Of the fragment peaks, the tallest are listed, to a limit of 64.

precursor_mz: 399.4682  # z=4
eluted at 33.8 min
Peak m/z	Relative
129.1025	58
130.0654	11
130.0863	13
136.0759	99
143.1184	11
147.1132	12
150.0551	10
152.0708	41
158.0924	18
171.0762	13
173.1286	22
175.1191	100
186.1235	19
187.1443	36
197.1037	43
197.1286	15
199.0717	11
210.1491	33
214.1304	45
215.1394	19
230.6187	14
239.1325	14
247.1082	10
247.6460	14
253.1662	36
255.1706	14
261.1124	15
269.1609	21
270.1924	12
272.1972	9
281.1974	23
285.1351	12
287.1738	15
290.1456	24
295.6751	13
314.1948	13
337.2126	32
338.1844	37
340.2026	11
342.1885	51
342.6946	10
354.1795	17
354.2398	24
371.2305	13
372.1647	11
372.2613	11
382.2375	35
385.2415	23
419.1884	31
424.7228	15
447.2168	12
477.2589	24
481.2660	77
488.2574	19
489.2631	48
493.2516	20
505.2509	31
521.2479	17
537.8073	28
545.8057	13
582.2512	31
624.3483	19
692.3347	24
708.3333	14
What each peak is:
- 175.1191: y1
- 338.1844: y2
- 708.3333: y5
- 489.2631: y7^2
- 545.8057: y8^2
- 214.1304: b2
- 342.1885: b3
- 505.2509: b4
- 158.0924: y1-NH3
- 197.1037: b2-NH3
- 314.1948: a3
- 477.2589: a4
- 136.0759: imm Y
Possible identities:
* GRQYLLRP[Oxidation]QEYR, 55%
* something else, 45%

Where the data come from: Sampled organism(s): Homo sapiens. Lens regions homogenized and split into water-soluble, urea-soluble and urea-insoluble fractions; reduced, alkylated, trypsin-digested, STAGE-tip cleaned; nanoLC C18 90-min gradient, Q Exactive Plus, data-dependent HCD MS/MS. Sample conditions: material: lens fiber cells; extract: urea-insoluble fraction; lens region: outer nucleus. Enzyme: trypsin. Spectra were acquired by HCD fragmentation.